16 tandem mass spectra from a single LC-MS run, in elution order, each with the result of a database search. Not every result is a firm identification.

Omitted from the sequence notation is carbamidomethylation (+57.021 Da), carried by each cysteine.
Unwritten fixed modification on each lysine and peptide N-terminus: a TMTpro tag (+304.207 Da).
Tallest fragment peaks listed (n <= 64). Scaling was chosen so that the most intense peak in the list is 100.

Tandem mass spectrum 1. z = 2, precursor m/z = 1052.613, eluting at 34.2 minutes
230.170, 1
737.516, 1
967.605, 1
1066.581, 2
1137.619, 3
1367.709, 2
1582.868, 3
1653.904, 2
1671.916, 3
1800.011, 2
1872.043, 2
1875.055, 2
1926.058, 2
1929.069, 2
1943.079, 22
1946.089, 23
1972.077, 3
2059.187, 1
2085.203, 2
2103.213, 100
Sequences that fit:
  KTEAPAAGPEAK plus a sodium ion in place of a proton (+21.982 Da), site not determined, 0.40
  anything else, 0.60
Interpreted peaks:
mz,ion
1137.62,y9
1582.87,b10
1367.71,y11
1066.58,y8
1653.90,b11
737.52,b1
967.61,b3

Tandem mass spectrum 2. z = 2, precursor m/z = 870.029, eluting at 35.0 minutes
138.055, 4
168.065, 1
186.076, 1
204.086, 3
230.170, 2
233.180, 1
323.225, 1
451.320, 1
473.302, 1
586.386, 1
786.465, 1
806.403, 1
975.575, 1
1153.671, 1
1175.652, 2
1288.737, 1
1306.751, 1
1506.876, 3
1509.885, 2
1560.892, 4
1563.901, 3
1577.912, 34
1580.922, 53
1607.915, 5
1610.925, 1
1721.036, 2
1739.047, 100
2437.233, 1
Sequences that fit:
  SKEAEIK with a sodium ion in place of a proton (+21.982 Da) (unlocalised), 0.40
  anything else, 0.60
Interpreted peaks:
mz,ion
1739.05,precursor
1175.65,b5
451.32,y1
786.47,y4
1288.74,b6

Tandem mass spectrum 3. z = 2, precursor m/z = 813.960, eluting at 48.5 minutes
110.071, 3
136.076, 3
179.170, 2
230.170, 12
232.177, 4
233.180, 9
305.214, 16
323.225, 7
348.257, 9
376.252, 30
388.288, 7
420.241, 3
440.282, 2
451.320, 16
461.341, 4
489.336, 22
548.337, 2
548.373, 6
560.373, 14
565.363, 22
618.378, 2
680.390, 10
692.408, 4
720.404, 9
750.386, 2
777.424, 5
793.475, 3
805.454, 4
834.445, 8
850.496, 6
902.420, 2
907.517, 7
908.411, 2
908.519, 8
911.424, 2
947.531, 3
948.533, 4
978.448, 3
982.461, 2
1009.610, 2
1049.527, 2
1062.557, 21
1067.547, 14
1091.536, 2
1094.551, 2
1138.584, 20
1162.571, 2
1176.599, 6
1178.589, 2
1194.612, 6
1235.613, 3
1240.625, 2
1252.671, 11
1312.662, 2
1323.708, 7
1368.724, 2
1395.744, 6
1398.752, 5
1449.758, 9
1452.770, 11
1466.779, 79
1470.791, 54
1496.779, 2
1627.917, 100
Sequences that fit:
  AIACGGLDNK, 0.99
Interpreted peaks:
mz,ion
376.25,b1
489.34,b2
565.36,y2
1062.56,b8
1138.58,y8
305.21,tag ion
451.32,y1
560.37,b3
1067.55,y7
680.39,y3
720.40,b4
348.26,a1
834.45,b6
908.52,y6 M+1
907.52,y6
1176.60,b9
850.50,y5
777.42,b5
692.41,a4
461.34,a2
805.45,precursor-NH3^2
793.48,y4
947.53,b7
548.34,y2-NH3

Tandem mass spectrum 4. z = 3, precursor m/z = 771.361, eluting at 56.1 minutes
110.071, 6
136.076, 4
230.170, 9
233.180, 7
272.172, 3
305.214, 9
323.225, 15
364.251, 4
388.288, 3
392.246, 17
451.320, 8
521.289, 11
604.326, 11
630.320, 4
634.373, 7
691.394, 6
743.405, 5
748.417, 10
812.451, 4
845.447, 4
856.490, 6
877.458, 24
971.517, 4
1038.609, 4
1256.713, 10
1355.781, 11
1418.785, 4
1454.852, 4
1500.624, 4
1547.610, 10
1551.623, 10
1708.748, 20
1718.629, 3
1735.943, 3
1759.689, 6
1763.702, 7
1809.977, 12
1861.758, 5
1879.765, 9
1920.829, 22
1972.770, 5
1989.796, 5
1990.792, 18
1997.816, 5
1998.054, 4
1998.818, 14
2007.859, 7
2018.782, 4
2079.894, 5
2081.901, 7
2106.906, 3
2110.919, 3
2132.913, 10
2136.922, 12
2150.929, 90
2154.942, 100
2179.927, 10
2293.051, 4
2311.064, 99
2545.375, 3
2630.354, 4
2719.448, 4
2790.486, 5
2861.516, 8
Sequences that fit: unknown

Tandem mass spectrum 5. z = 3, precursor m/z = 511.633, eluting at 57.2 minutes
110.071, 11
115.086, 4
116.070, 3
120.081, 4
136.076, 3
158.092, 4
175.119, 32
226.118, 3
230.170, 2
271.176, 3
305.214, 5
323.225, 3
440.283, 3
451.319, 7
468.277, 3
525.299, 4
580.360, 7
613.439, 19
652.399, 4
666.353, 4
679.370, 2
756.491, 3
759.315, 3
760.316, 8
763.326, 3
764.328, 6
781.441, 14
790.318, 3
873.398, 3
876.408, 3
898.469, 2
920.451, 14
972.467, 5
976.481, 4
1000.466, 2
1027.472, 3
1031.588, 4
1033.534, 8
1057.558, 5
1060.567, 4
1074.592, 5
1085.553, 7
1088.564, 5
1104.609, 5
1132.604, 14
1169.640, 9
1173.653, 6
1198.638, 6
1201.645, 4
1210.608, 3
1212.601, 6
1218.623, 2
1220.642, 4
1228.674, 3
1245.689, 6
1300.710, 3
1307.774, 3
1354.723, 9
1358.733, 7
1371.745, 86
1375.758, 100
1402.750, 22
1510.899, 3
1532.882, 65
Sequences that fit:
  HNNLDLVIIR, carrying a sodium ion in place of a proton (+21.982 Da) at an undetermined site, 0.90
Interpreted peaks:
mz,ion
1532.88,precursor
175.12,y1
613.44,y5
1132.60,b7
920.45,b5
110.07,imm(H)
1033.53,b6
1245.69,b8
305.21,tag ion
1074.59,y9-NH3
1104.61,a7
158.09,y1-NH3
271.18,y2-NH3

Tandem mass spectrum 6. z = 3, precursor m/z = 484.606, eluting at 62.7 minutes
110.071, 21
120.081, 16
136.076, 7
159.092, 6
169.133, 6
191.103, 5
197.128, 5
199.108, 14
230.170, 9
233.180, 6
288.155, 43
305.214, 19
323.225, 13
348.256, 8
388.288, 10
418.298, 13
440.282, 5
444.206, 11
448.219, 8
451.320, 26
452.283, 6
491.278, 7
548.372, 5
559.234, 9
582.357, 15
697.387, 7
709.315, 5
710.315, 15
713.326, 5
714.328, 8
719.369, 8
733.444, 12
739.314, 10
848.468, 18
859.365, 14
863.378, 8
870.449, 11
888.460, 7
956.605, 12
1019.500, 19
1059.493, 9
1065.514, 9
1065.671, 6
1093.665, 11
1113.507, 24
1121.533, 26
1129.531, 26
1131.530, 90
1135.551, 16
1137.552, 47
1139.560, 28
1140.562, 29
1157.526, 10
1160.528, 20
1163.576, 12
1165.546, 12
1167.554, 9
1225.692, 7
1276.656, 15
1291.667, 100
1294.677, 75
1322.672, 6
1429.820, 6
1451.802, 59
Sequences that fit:
  LLSDDMK + a sodium ion in place of a proton (+21.982 Da) (site open), 0.40
  anything else, 0.60
Interpreted peaks:
mz,ion
1451.80,precursor
451.32,y1
305.21,tag ion
582.36,y2
418.30,b1
733.44,b4
870.45,b5
719.37,y3

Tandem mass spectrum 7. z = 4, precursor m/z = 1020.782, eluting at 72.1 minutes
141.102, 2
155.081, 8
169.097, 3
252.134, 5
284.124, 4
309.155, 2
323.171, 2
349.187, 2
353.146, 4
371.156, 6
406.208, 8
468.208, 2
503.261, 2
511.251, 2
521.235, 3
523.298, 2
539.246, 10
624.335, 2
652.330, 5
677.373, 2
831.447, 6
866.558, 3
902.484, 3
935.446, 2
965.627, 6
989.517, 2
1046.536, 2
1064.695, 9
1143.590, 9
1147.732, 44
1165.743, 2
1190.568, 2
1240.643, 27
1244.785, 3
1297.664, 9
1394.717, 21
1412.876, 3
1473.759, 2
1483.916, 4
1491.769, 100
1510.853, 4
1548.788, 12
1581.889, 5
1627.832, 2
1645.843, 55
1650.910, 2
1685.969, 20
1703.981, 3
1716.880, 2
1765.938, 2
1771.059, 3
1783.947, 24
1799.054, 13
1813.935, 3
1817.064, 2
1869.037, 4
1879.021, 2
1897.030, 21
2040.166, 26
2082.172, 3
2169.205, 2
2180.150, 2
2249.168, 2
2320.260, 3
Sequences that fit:
  EKVVT[Phospho]PPAASDIPADSPAPGPPGPPGSAGPPGPPGPR, 0.75
  anything else, 0.25
Interpreted peaks:
mz,ion
1491.77,y17
1645.84,y19
1147.73,b5-H3PO4
1240.64,y14
1783.95,b11
1394.72,y16
1897.03,b12
1685.97,b11-H3PO4
1799.05,b12-H3PO4
1548.79,y18
539.25,int PPAASD
1064.70,b4
1143.59,y13
1297.66,y15
155.08,int PG
406.21,int PGPPG
371.16,int PADS
831.45,y9
965.63,b3
1581.89,b9
252.13,int PGP
284.12,int PAD
1510.85,b8
1869.04,a12
1483.92,b9-H3PO4
902.48,y10
866.56,b2
1813.94,y21
169.10,int PA
1412.88,b8-H3PO4
2082.17,b15-H3PO4
1244.79,b6-H3PO4
141.10,int PA-CO
2180.15,b15
1627.83,y19-H2O
1765.94,b11-H2O
523.30,y5
349.19,int PGPP
1046.54,y12
1473.76,y17-H2O
2249.17,b16-H2O
309.16,int GPPG
1879.02,b12-H2O
2169.21,b16-H3PO4
1650.91,b10-H2O
468.21,int PADSP
677.37,y7
989.52,y11
1716.88,y20
323.17,int PAPG
503.26,int PGPPGP

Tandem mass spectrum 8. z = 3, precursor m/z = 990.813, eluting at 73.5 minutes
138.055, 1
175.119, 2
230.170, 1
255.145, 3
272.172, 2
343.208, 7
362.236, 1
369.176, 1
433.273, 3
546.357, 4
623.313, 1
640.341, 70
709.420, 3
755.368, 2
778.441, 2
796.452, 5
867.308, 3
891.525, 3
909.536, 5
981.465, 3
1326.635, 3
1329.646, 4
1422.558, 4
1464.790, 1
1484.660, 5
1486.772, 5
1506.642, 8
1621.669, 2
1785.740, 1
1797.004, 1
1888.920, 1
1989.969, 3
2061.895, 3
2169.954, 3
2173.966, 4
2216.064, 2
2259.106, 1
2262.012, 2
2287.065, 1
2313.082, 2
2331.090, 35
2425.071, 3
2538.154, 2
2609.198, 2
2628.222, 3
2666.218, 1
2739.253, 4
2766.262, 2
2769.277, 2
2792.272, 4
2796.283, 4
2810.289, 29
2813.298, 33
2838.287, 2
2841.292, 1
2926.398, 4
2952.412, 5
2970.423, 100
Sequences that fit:
  GAIYSIPITEDGGGGSSTPEDPAEAPR, carrying a sodium ion in place of a proton (+21.982 Da) at an undetermined site, 0.90
Interpreted peaks:
mz,ion
2970.42,precursor
640.34,y6
2331.09,b21
343.21,y3
796.45,b5
1484.66,y16
909.54,b6
1486.77,b11
546.36,b3
981.47,y9
891.53,b6-H2O
2061.90,y21
2425.07,y24
433.27,b2
2628.22,b24
255.15,y2-NH3
709.42,b4
1989.97,b18
778.44,b5-H2O
272.17,y2
755.37,y7
2262.01,y23
175.12,y1
2216.06,b20
2313.08,b21-H2O
2538.15,y25
2609.20,y26
362.24,b1
623.31,y6-NH3
1888.92,b17
369.18,int PAEA

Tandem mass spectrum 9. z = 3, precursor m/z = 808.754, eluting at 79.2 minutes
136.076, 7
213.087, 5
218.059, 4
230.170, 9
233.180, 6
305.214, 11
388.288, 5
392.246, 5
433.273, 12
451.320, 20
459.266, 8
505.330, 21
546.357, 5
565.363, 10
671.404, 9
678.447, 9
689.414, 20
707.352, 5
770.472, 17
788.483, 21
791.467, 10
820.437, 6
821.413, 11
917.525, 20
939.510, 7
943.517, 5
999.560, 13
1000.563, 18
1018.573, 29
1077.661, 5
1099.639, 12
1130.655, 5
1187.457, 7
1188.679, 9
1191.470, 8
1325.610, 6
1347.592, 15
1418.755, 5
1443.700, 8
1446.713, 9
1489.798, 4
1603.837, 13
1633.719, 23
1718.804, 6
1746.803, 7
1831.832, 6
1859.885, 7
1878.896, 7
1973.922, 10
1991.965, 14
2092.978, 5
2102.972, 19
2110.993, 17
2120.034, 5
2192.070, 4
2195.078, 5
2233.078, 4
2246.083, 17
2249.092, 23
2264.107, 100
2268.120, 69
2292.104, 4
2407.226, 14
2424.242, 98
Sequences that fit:
  QLCDNAGFDATNILNK with a sodium ion in place of a proton (+21.982 Da); the site is not settled, 0.90
Interpreted peaks:
mz,ion
2424.24,precursor
1633.72,b12
451.32,y1
1347.59,b9
1991.97,y15
1603.84,y12
433.27,b1
305.21,tag ion
821.41,b4
565.36,y2
1973.92,b15
678.45,y3
1878.90,y14
1859.89,b14
1746.80,b13
1718.80,a13
1418.76,y10
546.36,b2
1077.66,y7
1489.80,y11

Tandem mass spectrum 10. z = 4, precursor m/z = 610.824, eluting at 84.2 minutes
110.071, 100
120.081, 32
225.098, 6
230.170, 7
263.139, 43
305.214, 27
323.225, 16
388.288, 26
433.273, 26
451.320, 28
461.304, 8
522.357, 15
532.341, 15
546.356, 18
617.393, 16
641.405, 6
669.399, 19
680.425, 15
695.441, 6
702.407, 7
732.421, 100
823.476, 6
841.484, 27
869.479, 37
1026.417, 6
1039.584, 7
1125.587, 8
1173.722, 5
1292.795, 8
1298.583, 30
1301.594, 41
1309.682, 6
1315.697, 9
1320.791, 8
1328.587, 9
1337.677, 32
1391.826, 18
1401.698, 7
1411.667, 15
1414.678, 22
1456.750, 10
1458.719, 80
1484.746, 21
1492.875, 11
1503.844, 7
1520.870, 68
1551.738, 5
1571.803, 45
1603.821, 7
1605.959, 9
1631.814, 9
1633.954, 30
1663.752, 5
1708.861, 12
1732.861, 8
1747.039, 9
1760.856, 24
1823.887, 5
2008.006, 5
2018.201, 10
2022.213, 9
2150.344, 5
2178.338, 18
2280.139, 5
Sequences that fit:
  QLADHLGFEFFEASAK, carrying a sodium ion in place of a proton (+21.982 Da) at an undetermined site, 0.90
Interpreted peaks:
mz,ion
110.07,imm(H)
732.42,b4
1458.72,y10
1571.80,y11
869.48,b5
1337.68,b9
120.08,imm(F)
451.32,y1
305.21,tag ion
841.48,a5
433.27,b1
1760.86,b12
1484.75,b10
546.36,b2
617.39,b3
522.36,y2
680.43,y4
1708.86,y12
1456.75,a10
1631.81,b11
1732.86,a12
1039.58,b7
1401.70,y9
1603.82,a11
1309.68,a9
1823.89,y13
2008.01,y15

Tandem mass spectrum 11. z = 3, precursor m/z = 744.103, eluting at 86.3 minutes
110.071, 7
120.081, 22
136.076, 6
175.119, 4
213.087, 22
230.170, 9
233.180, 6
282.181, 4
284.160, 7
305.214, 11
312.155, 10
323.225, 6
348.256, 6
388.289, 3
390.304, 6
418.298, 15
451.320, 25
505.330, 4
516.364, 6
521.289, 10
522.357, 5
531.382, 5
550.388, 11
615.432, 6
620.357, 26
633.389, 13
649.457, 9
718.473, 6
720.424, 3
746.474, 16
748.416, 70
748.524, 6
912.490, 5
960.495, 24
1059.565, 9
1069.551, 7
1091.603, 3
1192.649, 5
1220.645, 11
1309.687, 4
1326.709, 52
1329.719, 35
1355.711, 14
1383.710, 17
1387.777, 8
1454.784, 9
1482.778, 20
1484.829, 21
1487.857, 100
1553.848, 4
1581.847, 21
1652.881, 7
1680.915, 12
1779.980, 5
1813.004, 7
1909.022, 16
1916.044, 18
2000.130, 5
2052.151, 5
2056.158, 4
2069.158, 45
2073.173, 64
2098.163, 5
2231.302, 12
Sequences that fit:
  LSQLPPEEYVVVVK and a sodium ion in place of a proton (+21.982 Da), position not fixed by the fragments, 0.90
Interpreted peaks:
mz,ion
451.32,y1
1581.85,b11
1484.83,y10
1482.78,b10
1383.71,b9
746.47,b4
418.30,b1
1355.71,a9
633.39,b3
1680.92,b12
1220.65,b8
550.39,y2
305.21,tag ion
1454.78,a10
649.46,y3
1387.78,y9
1813.00,y13
390.30,a1
748.52,y4
718.47,a4
136.08,imm(Y)
1779.98,b13
1192.65,a8
1553.85,a11
505.33,b2
1091.60,b7

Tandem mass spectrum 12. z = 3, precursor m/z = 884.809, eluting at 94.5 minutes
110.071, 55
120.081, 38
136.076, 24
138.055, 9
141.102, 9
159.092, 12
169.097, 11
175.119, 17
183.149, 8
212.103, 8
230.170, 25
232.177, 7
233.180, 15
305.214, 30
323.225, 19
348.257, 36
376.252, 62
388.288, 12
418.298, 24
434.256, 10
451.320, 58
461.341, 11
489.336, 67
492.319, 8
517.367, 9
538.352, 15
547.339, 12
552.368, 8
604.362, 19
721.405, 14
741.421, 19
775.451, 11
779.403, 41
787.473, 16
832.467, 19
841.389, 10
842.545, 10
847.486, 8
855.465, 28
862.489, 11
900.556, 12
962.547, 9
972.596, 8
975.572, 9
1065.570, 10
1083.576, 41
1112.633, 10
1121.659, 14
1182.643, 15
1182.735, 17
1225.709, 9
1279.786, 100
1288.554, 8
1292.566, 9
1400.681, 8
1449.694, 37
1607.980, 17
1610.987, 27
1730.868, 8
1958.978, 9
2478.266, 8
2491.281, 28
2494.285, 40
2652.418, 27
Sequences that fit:
  LVSQDNFGFDLPAVEAATK and a sodium ion in place of a proton (+21.982 Da), position not fixed by the fragments, 0.40
  anything else, 0.60
Interpreted peaks:
mz,ion
451.32,y1
120.08,imm(F)
1449.69,b10
305.21,tag ion
2652.42,precursor
418.30,b1
517.37,b2
975.57,y7-H2O
1958.98,b15
847.49,b5
552.37,y2
1730.87,b13

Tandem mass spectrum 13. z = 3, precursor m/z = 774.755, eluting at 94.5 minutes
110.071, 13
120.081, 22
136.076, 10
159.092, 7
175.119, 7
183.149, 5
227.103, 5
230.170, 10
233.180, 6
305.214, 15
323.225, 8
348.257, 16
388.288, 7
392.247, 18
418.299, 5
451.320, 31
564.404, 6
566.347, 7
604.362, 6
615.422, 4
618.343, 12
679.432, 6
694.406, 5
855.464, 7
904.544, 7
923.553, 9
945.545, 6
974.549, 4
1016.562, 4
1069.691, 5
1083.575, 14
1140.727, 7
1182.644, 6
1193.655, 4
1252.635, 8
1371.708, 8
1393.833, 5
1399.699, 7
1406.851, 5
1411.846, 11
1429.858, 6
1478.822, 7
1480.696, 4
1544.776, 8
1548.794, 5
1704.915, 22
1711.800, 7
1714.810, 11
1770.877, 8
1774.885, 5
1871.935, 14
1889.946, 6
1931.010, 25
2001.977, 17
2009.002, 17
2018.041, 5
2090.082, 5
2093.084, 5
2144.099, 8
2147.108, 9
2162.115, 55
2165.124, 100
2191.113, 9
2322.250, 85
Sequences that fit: not identified

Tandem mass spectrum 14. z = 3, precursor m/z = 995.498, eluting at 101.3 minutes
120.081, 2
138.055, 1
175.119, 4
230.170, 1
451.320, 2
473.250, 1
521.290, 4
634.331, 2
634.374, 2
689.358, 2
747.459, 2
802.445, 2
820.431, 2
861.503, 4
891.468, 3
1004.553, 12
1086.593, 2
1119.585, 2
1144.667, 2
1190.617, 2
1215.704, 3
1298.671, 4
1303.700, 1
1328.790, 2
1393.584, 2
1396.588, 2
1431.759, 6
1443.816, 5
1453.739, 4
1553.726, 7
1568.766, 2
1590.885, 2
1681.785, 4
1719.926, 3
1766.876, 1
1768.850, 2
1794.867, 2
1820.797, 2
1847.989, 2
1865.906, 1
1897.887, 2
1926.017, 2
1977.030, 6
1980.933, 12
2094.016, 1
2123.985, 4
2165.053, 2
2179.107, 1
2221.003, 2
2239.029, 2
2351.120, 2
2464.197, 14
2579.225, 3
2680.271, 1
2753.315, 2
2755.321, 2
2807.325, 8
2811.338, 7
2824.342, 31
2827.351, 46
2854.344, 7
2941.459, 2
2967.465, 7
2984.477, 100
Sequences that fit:
  TDLLNPEEAEDQLADIASVGSPFAR + a sodium ion in place of a proton (+21.982 Da) (site open), 0.90
Interpreted peaks:
mz,ion
2984.48,precursor
2464.20,y23
1004.55,y10
1980.93,b15
1553.73,b11
1431.76,y14
861.50,b5
2123.99,y20
521.29,b2
175.12,y1
1681.79,b12
891.47,y9
2579.23,y24
1190.62,y12
1897.89,y18
1768.85,y17
747.46,b4
820.43,y8
1119.59,y11
1794.87,b13
2165.05,b17
634.37,b3
634.33,y6
2221.00,y21-NH3
120.08,imm(F)
2094.02,b16
1865.91,b14
1766.88,a13
1303.70,y13
473.25,y4-NH3

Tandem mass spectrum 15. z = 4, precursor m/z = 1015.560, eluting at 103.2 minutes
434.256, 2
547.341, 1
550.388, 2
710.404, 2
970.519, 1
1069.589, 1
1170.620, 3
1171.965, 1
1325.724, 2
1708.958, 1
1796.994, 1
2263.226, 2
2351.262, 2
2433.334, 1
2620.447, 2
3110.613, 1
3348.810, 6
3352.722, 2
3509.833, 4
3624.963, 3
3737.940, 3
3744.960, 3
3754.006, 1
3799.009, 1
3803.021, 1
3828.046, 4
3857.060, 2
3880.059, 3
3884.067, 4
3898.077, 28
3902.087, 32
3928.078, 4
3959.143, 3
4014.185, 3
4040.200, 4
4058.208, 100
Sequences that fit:
  EIYPYVIQELRPTLNELGISTPEELGLDKV + a sodium ion in place of a proton (+21.982 Da) (site open), 0.40
  anything else, 0.60
Interpreted peaks:
mz,ion
3509.83,b28
710.40,b3
2263.23,b16
2351.26,y19
1325.72,y9
2620.45,y21
550.39,y2
434.26,b1
2433.33,b18
1708.96,b11
1069.59,b6
547.34,b2
1796.99,y14
970.52,b5

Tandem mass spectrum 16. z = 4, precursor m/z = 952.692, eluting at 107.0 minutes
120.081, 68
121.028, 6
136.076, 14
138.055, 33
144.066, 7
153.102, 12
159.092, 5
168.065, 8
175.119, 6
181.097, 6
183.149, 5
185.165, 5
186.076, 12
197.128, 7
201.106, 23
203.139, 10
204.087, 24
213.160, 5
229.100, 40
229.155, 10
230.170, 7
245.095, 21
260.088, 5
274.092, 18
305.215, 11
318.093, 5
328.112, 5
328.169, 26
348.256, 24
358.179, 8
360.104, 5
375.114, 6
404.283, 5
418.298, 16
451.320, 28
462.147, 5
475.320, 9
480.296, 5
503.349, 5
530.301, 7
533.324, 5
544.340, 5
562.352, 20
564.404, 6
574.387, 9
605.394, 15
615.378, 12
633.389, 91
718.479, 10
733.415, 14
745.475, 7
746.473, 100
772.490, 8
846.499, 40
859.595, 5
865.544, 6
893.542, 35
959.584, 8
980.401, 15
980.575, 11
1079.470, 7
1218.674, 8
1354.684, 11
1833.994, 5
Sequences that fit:
  LGSAIFSSGDDLGEDDEDAPM[Oxidation]ITGFSDDVPMVIA at M+1, 0.70
  LGSAIFSSGDDLGEDDEDAP[Oxidation]MITGFSDDVPMVIA at M+1, 0.15
  anything else, 0.15
The fragments leave the site open.
Interpreted peaks for the first candidate:
mz,ion
746.47,b5
633.39,b4
120.08,imm(F)
229.10,int PM
893.54,b6
328.17,int VPM
201.11,int PM-CO
245.10,int PM[Oxidation]
562.35,b3
418.30,b1
605.39,a4
615.38,b4-H2O
305.22,tag ion
1354.68,b11
980.58,b7
718.48,a5
203.14,y2
475.32,b2
358.18,int PM[Oxidation]I
197.13,int VP
530.30,y5
375.11,int SGDD
865.54,a6
260.09,int SGD
318.09,int SDD
213.16,int VI
544.34,b3-H2O
185.17,int VI-CO
360.10,int EDD

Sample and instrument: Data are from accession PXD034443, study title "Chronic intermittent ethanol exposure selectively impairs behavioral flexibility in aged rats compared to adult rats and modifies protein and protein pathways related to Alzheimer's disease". The material is from Rattus norvegicus. Experimental condition: material: hippocampus; time: aged (70 weeks old at start); tmt mix: ethanol gavage and water gavage rats; fraction: 17. Protease for the digest: trypsin. Data were collected on Q Exactive HF.